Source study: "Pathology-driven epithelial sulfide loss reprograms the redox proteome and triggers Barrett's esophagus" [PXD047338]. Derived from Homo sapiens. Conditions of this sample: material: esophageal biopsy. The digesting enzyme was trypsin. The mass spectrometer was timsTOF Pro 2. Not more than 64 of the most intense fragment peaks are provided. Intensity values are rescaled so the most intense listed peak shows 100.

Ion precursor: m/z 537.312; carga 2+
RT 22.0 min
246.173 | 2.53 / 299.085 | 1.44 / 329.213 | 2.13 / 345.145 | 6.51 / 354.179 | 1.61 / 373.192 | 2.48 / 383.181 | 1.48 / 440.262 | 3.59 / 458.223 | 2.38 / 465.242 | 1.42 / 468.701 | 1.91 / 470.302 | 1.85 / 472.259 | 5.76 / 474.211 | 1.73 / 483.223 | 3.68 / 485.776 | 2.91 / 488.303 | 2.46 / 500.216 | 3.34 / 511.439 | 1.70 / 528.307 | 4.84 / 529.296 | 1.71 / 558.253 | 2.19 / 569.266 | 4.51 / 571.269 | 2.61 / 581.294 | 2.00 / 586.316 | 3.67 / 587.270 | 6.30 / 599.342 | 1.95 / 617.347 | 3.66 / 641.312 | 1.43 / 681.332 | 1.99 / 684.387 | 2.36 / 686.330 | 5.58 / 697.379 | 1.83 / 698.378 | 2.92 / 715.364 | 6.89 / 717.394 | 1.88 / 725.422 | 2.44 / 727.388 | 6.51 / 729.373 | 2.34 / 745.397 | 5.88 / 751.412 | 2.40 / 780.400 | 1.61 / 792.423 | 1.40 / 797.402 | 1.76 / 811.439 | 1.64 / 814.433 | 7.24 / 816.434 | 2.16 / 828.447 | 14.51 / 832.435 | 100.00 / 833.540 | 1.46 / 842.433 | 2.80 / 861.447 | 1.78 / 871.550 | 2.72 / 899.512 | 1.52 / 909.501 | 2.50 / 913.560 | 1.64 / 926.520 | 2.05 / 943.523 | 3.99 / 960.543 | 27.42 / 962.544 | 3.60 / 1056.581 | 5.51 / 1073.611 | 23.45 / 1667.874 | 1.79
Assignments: 832.435: y7; 960.543: y8; 1073.611: precursor; 828.447: b7; 814.433: y7-18; 727.388: y6-18; 745.397: y6; 472.259: y8-17^2+; 528.307: precursor-18^2+; 943.523: y8-17; 586.316: b5; 617.347: y5; 909.501: b8-18; 488.303: y4; 458.223: SQEL internal; 329.213: b3; 599.342: y5-18; 470.302: y4-18
Candidate: IKSQELEVK
Confidence: almost certain
Modified residues: none
Theoretical neutral mass: 1072.6128 Da
Share of listed intensity explained: 65%
Cleavages seen: 6 of 8
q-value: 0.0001
Protein: Cytoplasmic dynein 1 heavy chain 1 (DYNC1H1, Q14204)
Taxon: Homo sapiens
Observed mass: 1072.609 Da
Order taken from the database: L6-E7, V8-K9